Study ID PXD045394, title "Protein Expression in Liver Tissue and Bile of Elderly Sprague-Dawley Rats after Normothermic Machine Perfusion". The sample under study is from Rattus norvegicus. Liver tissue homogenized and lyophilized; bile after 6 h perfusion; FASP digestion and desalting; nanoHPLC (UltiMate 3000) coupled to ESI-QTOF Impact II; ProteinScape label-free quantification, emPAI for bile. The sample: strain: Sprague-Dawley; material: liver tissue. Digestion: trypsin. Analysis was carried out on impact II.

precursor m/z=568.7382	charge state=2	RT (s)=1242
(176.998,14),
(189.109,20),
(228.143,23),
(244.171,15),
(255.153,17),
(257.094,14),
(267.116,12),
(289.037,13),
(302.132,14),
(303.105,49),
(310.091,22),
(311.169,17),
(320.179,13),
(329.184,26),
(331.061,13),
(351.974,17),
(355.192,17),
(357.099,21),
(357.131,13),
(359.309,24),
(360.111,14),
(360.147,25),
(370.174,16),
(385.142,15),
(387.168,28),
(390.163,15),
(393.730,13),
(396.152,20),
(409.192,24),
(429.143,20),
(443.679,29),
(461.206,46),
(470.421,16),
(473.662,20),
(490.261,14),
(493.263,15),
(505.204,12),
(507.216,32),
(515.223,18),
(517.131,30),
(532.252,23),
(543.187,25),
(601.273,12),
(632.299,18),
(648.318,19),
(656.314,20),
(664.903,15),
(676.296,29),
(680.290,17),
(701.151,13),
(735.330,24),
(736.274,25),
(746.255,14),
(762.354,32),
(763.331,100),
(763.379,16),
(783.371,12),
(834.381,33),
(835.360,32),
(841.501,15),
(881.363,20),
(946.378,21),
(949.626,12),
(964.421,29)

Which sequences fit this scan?
1) [+42.0106]-MEASGSAGNDR 90%

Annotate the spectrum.
303.11 b2 | 387.17 y3-NH3 | 461.21 y4 | 515.22 y5-NH3 | 532.25 y5 | 601.27 y6-H2O | 676.30 y7 | 763.33 y8 | 834.38 y9 | 946.38 y10-NH3